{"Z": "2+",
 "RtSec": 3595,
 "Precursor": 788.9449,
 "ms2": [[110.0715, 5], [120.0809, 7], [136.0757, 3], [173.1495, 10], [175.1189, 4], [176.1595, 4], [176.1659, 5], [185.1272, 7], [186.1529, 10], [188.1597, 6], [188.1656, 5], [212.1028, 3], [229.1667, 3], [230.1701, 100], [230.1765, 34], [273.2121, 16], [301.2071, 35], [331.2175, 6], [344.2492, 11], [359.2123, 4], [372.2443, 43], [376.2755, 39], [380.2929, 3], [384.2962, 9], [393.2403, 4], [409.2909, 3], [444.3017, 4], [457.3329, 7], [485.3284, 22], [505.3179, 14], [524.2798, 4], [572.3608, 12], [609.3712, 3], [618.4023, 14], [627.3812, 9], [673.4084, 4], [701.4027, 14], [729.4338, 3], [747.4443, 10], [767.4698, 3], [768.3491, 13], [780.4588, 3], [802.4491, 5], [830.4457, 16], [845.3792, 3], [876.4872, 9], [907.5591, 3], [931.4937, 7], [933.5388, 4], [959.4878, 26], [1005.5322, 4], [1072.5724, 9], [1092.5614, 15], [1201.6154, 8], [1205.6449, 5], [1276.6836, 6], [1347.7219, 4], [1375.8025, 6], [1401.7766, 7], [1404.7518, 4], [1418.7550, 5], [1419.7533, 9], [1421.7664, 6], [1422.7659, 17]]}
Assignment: (tmt)-AALSEEELEK(tmt)
Match probability: 0.99
Modified residues: a TMT 6/10/11-plex tag on the N-terminus and a TMT 6/10/11-plex tag on K10 | Molecular formula: C63[13C]8H119N13[15N]2O24 | Calculated monoisotopic mass: 1575.8761 Da | Precursor error: -0.6 ppm | Intensity explained: 66% | Cleavages seen: 9 of 9 | Species: Homo sapiens | Neutral mass: 1575.875 Da | Residues the ladder does not order: none
Fragment annotation:
230.1701	tag ion
372.2443	b2
376.2755	y1
301.2071	b1
959.4878	b7
485.3284	b3
830.4457	b6
273.2121	a1
1092.5614	y7
618.4023	y3
505.3179	y2
701.4027	b5
572.3608	b4
344.2492	a2
747.4443	y4
876.4872	y5
1072.5724	b8
1201.6154	b9
931.4937	a7
457.3329	a3
185.1272	internal AL
1276.6836	y9
802.4491	a6
1205.6449	y8
673.4084	a5
1005.5322	y6
729.4338	y4-H2O

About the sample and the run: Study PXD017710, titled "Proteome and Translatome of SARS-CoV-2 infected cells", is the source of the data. Source species: Homo sapiens. Conditions of this sample: run type: fraction series; material: cells; fraction: 2. Protease for the digest: trypsin. The measurements used Q Exactive HF as the mass spectrometer and HCD for fragmentation.